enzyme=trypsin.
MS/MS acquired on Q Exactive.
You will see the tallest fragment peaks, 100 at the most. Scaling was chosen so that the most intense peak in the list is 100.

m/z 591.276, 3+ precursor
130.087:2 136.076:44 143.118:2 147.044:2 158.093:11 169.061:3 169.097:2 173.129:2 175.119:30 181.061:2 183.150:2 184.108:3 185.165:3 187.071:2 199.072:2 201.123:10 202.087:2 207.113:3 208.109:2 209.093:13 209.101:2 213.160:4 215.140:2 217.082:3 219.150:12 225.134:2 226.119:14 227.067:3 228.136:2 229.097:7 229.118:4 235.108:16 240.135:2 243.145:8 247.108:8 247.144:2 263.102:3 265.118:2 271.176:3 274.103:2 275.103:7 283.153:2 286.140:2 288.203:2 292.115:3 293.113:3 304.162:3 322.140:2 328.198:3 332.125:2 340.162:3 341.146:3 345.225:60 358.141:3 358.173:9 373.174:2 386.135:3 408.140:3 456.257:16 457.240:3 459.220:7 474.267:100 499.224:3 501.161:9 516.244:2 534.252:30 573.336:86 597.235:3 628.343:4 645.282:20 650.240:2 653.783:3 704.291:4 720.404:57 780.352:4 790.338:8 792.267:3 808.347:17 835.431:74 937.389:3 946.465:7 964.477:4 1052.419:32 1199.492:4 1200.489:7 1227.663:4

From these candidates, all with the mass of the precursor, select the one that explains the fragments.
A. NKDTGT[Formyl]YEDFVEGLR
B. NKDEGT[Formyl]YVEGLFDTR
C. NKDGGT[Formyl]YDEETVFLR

NKDTGT[Formyl]YEDFVEGLR (A). Count the b and y ions that match: 17 for A, 3 for B and 4 for C.

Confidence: 90%
Annotation:
  136.076 immonium Y
  158.093 y1-NH3+
  169.061 int GT[Formyl]-H2O
  175.119 y1+
  187.071 int GT[Formyl]
  199.072 int DT-H2O
  201.123 int VE-CO
  217.082 int DT
  219.150 int FV-CO
  225.134 b2-H2O+
  226.119 b2-NH3+
  229.118 int VE
  235.108 int DF-CO
  243.145 b2+
  247.144 int FV
  263.102 int DF
  265.118 int T[Formyl]Y-CO
  271.176 y2-NH3+
  274.103 int DTG
  275.103 int T[Formyl]Y-H2O
  286.140 int VEG
  288.203 y2+
  293.113 int T[Formyl]Y
  328.198 y3-NH3+
  340.162 b3-H2O+
  341.146 b3-NH3+
  345.225 y3+
  358.173 b3+
  408.140 int YED
  456.257 y4-H2O+
  457.240 y4-NH3+
  459.220 b4+
  474.267 y4+
  516.244 b5+
  573.336 y5+
  645.282 b6+
  720.404 y6+
  780.352 a7+
  790.338 b7-H2O+
  808.347 b7+
  835.431 y7+
  937.389 b8+
  946.465 y8-H2O+
  964.477 y8+
  1052.419 b9+
  1199.492 b10+